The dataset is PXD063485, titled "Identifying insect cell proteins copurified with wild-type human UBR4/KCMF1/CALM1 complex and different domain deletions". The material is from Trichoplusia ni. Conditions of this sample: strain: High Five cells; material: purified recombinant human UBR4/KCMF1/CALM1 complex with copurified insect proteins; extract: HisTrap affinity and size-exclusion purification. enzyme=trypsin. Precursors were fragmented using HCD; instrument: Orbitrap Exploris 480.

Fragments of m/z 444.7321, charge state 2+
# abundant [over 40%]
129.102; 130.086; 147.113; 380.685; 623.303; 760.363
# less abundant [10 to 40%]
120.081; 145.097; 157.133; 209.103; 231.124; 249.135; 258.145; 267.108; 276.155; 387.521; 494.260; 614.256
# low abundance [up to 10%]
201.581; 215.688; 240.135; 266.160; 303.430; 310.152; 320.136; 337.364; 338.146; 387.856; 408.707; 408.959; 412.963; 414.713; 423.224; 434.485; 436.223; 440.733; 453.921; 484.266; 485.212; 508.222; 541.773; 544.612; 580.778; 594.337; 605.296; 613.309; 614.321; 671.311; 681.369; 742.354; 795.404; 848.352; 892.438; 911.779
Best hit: KHEAFEK
Est. probability: 0.99
Mods: none | Elemental formula: C40H61N11O12 | Matched intensity: 63% | Backbone bonds with an ion: 6 of 6 | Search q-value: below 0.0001 | Order not fixed by the main ion series: none
Peak labels:
ion	m/z
y(1)	147.113
y(2)	276.155
y(3)	423.224
y(4)	494.260
y(5)	623.303
y(6)	760.363
y(6)++	380.685
b(2)	266.160
b(5)	613.309
b(6)	742.354
y(1)-H2O	129.102
y(1)-NH3	130.086
y(2)-H2O	258.145
y(5)-H2O	605.296
b(2)-NH3	249.135
parent-NH3++	436.223
int HE	267.108
int HEA-H2O	320.136
int HEA	338.146
int HEAF	485.212
imm. F	120.081